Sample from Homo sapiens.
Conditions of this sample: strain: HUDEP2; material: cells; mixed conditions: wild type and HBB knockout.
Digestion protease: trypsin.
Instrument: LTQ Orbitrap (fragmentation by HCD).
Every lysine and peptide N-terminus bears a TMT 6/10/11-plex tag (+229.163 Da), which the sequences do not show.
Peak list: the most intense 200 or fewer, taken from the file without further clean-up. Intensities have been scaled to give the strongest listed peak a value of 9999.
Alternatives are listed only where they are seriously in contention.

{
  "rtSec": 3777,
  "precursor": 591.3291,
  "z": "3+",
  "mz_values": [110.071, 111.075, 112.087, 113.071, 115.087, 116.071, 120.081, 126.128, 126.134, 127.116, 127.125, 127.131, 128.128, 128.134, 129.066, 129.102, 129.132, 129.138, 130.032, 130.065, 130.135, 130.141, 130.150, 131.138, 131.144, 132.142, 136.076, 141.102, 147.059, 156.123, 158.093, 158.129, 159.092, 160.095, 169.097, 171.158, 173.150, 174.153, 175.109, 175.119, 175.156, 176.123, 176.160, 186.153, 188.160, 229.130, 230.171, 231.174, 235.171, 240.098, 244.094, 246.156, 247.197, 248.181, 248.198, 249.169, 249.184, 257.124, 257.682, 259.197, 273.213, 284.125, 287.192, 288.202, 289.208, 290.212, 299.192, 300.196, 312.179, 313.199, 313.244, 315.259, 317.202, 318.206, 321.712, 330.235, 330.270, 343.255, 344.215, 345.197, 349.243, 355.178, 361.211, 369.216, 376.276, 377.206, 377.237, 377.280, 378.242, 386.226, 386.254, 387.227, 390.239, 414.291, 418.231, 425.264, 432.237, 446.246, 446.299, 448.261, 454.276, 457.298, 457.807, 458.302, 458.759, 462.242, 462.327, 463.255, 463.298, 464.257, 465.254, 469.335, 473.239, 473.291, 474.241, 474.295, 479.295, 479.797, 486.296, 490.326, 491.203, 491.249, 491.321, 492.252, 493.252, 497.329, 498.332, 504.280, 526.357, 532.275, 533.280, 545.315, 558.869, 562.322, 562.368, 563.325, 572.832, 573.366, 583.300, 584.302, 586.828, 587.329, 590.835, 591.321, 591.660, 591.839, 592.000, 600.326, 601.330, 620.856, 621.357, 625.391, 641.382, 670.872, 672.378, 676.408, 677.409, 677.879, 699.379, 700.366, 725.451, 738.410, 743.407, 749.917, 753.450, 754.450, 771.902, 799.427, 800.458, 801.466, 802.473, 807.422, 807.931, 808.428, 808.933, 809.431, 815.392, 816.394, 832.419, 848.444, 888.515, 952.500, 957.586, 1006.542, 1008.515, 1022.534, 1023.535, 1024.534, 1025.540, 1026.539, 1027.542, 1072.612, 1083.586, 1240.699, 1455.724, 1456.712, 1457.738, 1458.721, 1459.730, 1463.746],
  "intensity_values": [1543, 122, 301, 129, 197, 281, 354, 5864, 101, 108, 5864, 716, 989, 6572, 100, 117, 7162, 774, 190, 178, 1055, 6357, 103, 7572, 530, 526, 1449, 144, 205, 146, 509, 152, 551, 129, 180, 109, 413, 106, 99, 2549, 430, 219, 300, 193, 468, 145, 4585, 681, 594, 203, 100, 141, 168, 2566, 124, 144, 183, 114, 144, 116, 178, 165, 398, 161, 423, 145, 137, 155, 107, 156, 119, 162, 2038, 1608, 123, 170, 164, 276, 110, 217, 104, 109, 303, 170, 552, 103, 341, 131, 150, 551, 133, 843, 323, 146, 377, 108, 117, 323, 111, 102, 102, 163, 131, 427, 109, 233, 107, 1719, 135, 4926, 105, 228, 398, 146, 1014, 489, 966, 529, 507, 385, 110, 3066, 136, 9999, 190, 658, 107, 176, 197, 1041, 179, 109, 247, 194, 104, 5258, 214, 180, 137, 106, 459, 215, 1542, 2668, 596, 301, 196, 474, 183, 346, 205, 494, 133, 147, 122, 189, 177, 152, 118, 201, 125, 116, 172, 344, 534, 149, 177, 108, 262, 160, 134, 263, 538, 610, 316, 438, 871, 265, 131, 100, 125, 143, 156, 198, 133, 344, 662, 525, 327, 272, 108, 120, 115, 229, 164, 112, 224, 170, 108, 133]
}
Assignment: GMNPADKPAWAR
Confidence: 0.99
Close rivals: -
Modifications: only the fixed ones
Formula: C73[13C]8H128N20[15N]2O20S
Matched intensity: 52%
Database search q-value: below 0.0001
Precursor neutral mass: 1770.965 Da
Residues the ladder does not order: P4-A5, P8-A9
Peak annotations: {"175.119": "y1 +R", "246.156": "y2 +A", "432.237": "y3 +W", "600.326": "y5 +PA", "957.586": "y6 +K", "479.295": "y6^2", "1072.612": "y7 +D", "1240.699": "y9 +PA", "620.856": "y9^2", "677.879": "y10^2 +N", "287.192": "b1 +G", "418.231": "b2 +M", "532.275": "b3 +N", "700.366": "b5 +PA", "815.392": "b6 +D", "586.828": "b7^2 +K", "670.872": "b9^2 +PA", "799.427": "b11^2 +WA", "158.093": "y1-17", "229.130": "y2-17", "583.300": "y5-17", "563.325": "y8-18^2", "259.197": "a1", "390.239": "a2", "504.280": "a3", "284.125": "int. PAD", "355.178": "int. PAW", "526.357": "int. KPA", "641.382": "int. PADK", "112.087": "Imm-R-17", "159.092": "Imm-W", "230.171": "tag ion", "126.128": "tag reporter", "126.134": "tag reporter", "127.125": "tag reporter", "127.131": "tag reporter", "128.128": "tag reporter", "128.134": "tag reporter", "129.132": "tag reporter", "129.138": "tag reporter", "130.135": "tag reporter", "130.141": "tag reporter", "131.138": "tag reporter", "131.144": "tag reporter", "132.142": "tag reporter+i", "160.095": "Imm-W+i", "176.123": "y1+i", "231.174": "tag ion+i", "479.797": "y6^2+i", "533.280": "b3+i", "584.302": "y5-17+i", "587.329": "b7^2+i", "601.330": "y5+i", "621.357": "y9^2+i", "816.394": "b6+i"}